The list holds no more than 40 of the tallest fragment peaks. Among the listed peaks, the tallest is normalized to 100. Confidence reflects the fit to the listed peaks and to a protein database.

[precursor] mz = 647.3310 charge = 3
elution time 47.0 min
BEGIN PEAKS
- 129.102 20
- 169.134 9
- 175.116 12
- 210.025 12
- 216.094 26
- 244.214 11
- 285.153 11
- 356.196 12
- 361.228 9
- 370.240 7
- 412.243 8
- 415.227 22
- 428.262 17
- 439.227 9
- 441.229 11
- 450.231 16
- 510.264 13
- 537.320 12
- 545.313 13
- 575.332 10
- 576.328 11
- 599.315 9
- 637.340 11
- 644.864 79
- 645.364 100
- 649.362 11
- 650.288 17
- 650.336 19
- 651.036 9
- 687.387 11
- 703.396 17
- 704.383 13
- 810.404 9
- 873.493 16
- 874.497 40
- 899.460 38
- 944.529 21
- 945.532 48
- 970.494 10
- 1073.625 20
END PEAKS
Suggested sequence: AAAAAATAAASAAAPDAAVAAER
Posterior probability: 0.90
Not ruled out: none
Chemical formula: C80H134N26O30 | Monoisotopic mass: 1938.9759 Da | Mass error: -2.4 ppm | Bonds covered: 9 of 22 | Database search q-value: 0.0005 | Protein match: Uncharacterized protein (CHLRE_11g467757v5, A0A2K3D7X7) | Residues: 218-240 | Organism: Chlamydomonas reinhardtii | Measured neutral mass: 1938.971 Da | Residues the ladder does not order: A6-A8, A9-A12, P15-D16, V19-E22
Ion assignments: 175.116 [y1], 285.153 [b4], 356.196 [b5], 441.229 [y9-H2O²⁺], 450.231 [y9²⁺], 510.264 [b7-H2O], 545.313 [y5], 599.315 [b8], 687.387 [y7], 810.404 [b11-H2O], 899.460 [b12], 970.494 [b13]

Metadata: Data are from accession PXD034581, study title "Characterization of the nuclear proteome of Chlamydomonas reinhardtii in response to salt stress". In terms of species, the sample is from Chlamydomonas reinhardtii. Sample details: strain: CC-503 cw92 mt+; material: cells; extract: nuclear proteins; medium: TAP medium; time: 24 h. Peptides were generated by digestion with trypsin. MS used: maXis.